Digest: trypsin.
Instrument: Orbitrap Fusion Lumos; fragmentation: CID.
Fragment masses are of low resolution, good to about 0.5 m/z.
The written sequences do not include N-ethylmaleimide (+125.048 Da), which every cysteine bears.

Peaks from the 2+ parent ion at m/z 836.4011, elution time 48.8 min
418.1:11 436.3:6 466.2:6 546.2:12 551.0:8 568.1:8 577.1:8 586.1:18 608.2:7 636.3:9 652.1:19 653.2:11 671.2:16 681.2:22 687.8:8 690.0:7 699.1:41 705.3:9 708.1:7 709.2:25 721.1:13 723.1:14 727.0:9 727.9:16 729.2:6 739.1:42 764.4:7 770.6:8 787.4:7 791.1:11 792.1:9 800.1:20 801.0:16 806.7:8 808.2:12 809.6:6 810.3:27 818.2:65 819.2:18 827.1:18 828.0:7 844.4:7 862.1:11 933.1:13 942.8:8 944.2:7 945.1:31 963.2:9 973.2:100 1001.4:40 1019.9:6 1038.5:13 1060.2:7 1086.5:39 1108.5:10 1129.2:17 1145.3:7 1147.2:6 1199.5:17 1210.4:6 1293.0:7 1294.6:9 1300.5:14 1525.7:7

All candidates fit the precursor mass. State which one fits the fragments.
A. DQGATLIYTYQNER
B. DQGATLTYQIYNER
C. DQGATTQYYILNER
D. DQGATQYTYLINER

Chosen: A (DQGATLIYTYQNER). How many b and y ions match? 12 for A, 5 for B, 3 for C and 4 for D.

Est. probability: 0.99
Peak identities: y3 418.1; y4 546.2; y5 709.2; y6 810.3; y7 973.2; y8 1086.5; y9 1199.5; y10 1300.5; b6 586.1; b7 699.1; b8 862.1; b9 963.2; b6-H2O 568.1; b7-H2O 681.2; b8-H2O 844.4; b10-H2O 1108.5; a7 671.2; parent-H2O++ 827.1